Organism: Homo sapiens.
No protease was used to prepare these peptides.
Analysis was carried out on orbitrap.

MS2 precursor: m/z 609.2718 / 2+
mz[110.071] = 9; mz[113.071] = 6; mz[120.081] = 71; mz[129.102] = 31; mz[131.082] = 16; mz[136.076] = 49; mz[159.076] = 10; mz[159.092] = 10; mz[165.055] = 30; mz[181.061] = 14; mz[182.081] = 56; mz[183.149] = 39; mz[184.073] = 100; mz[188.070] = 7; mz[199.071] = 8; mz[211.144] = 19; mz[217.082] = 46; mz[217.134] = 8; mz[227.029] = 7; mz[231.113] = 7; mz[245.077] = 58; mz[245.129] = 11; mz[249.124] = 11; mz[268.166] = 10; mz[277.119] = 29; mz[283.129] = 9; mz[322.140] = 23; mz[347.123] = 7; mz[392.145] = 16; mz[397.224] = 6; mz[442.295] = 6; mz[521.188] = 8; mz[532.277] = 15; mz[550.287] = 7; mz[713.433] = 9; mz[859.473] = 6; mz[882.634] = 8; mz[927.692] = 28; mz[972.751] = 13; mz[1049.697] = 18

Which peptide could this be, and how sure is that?
1. DEFEFPIGTY, 99%

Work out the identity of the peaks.
y1 182.081, y2 283.129, y5 550.287, b2 245.077, b3 392.145, b4 521.188, y3-H2O 322.140, y5-H2O 532.277, a2 217.082, int. GT-CO 131.082, int. GT 159.076, int. PI-CO 183.149, int. PI 211.144, int. FP-CO 217.134, int. FP 245.129, int. EF-CO 249.124, int. PIG 268.166, int. EF 277.119, immonium F 120.081, immonium Y 136.076

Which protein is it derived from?
Complement receptor type 1 (CR1, P17927), residues 59 to 68.